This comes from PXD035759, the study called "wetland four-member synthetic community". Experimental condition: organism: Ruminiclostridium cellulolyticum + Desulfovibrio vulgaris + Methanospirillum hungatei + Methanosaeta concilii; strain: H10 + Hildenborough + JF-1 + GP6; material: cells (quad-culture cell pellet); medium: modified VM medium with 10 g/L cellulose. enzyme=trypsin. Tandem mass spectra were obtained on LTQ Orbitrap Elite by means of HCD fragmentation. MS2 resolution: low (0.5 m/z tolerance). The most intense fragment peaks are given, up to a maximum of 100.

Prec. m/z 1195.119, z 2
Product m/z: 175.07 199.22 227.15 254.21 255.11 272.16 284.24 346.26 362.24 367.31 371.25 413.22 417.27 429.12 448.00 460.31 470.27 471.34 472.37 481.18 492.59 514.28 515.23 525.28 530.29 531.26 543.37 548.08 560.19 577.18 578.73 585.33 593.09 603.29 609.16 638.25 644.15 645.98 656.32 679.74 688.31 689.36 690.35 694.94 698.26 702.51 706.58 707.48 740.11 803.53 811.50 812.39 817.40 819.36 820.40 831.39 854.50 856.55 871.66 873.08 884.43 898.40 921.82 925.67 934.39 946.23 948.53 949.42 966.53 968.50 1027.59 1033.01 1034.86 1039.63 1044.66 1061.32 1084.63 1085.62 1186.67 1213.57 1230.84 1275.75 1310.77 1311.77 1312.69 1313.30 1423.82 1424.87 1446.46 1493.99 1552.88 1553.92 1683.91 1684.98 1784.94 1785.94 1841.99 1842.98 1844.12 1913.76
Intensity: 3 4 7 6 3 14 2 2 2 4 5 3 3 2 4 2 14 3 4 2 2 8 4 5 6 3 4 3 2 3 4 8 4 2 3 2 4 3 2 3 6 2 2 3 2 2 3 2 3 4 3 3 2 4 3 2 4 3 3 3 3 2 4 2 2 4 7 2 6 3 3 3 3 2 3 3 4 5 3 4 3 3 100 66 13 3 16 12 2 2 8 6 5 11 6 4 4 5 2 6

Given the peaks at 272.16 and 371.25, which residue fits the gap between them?
The gap amounts to 99.09; the matching residue is valine (V) at residue mass 99.07.

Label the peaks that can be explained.
175.07  y1
199.22  a2
227.15  b2
254.21  y2-18
272.16  y2
362.24  a3
371.25  y3
470.27  y4
471.34  y4+i
530.29  b5-18
531.26  b5-18+i
585.33  y5
688.31  b7-18
689.36  b7-18+i
811.50  y7
819.36  b8-18
820.40  b8-18+i
966.53  b9
1027.59  y9
1084.63  y10
1213.57  y11
1310.77  y12
1311.77  y12+i
1423.82  y13
1424.87  y13+i
1552.88  y14
1553.92  y14+i
1683.91  y15
1784.94  y16
1785.94  y16+i
1841.99  y17
1842.98  y17+i

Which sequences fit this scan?
LLYSAGTMEIPEGSEIIDVVPR
Match probability: 99%
Not ruled out: none

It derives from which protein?
Cell division protein FtsA (ftsA, B8I3X8, Ruminiclostridium cellulolyticum), residues 109 to 130.

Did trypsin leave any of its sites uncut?
None were missed.

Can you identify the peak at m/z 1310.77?
Peak m/z 1310.77 -> y12: the last 12 residues (PEGSEIIDVVPR), charge 1+.